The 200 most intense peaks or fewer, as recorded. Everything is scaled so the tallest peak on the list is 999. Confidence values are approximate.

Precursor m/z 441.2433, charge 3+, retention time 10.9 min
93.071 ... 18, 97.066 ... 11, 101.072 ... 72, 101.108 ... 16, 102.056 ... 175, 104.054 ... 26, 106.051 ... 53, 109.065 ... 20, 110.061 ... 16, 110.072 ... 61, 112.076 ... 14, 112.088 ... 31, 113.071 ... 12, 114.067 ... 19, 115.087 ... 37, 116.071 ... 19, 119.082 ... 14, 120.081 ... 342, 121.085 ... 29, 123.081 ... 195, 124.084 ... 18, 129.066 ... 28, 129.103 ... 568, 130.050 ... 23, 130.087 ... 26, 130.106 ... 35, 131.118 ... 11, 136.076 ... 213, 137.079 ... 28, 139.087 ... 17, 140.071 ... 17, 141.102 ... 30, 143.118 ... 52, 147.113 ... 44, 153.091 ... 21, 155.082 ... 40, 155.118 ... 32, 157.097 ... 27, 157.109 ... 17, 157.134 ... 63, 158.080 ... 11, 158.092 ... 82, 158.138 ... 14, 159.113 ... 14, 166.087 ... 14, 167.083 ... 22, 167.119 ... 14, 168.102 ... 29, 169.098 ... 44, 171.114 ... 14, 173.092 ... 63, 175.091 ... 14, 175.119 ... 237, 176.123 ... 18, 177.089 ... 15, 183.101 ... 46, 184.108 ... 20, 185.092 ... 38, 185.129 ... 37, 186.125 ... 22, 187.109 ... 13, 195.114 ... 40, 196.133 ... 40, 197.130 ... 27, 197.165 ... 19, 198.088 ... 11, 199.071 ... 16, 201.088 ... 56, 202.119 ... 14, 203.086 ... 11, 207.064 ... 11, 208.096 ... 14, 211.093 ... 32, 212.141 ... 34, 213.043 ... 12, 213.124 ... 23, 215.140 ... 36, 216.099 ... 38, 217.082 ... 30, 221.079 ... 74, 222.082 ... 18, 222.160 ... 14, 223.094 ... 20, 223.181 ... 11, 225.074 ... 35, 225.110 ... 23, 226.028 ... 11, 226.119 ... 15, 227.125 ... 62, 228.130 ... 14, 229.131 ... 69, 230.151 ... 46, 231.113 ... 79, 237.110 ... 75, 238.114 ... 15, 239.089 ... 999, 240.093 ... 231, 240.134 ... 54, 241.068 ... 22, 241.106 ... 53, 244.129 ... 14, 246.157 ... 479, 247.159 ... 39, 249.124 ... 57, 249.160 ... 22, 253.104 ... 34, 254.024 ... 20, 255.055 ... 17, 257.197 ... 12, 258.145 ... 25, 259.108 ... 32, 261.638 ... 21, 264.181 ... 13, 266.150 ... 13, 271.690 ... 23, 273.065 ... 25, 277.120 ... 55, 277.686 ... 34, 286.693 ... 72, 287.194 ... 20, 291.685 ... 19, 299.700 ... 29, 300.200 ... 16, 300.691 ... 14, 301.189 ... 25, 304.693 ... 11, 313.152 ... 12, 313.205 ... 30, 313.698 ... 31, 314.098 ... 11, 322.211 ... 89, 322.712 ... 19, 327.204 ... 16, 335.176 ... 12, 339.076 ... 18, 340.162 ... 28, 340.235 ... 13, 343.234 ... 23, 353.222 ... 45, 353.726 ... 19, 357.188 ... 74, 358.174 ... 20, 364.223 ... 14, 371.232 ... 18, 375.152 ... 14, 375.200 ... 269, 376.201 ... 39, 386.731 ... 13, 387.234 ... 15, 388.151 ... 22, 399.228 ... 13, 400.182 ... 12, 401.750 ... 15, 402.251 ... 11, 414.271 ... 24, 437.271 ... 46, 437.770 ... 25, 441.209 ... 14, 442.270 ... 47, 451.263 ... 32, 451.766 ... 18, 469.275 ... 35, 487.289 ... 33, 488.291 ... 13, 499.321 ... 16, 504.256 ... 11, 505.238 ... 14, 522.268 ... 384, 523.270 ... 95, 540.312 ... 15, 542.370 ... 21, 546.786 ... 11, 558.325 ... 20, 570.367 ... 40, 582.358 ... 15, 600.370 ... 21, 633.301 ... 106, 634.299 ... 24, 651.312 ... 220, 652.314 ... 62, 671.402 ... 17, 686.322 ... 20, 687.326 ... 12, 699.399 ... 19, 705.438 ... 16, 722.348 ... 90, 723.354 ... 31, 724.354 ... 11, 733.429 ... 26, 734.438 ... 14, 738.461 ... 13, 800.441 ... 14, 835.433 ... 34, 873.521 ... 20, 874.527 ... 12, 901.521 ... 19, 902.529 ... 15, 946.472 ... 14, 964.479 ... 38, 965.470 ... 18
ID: TKKELAEFEAR
Probability correct: 98%
Alternatives: none found
Mods: none | Monoisotopic mass: 1320.7038 Da | Matched intensity: 37% | Backbone bonds with an ion: 9 of 10 | Organism: Nitrospira moscoviensis | Residues whose order the peaks leave open: T1-K2
Marked peaks: y1 175.119, y2 246.157, y3 375.200, y4 522.268, y4²⁺ 261.638, y5 651.312, y6 722.348, y7 835.433, y8 964.479, y9²⁺ 546.786, b2 230.151, b4 487.289, b5 600.370, b5²⁺ 300.691, y1-H2O 157.109, y1-NH3 158.092, y2-NH3 229.131, y3-H2O 357.188, y3-NH3 358.174, y4-H2O 504.256, y4-NH3 505.238, y5-H2O 633.301, y8-H2O 946.472, b2-H2O 212.141, b2-NH3 213.124, b3-H2O 340.235, b3-NH3²⁺ 171.114, b4-H2O 469.275, b5-H2O 582.358, b5-H2O²⁺ 291.685, b6-H2O²⁺ 327.204, int KEL-H2O 353.222, int KEL 371.232, int KELA 442.270, int KKEL 499.321, imm(K) 101.108, imm(E) 102.056, imm(R-NH3) 112.088, imm(F) 120.081, imm(F) isotope 121.085, y1 isotope 176.123, y2 isotope 247.159, y3 isotope 376.201, b4 isotope 488.291, y4 isotope 523.270, y5 isotope 652.314, y6 isotope 723.354, y6 2nd isotope 724.354

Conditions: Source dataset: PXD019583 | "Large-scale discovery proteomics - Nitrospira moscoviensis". Sample source (organism): Nitrospira moscoviensis. Recorded for this sample: strain: M-1; genome: NZ_CP011801.1; material: cells; medium: NOB mineral salts medium with nitrite; setting: membrane bioreactor, steady state; extract: membrane protein fraction (DDM solubilised). Digestion of the proteins employed trypsin. The peptides were measured on Q Exactive.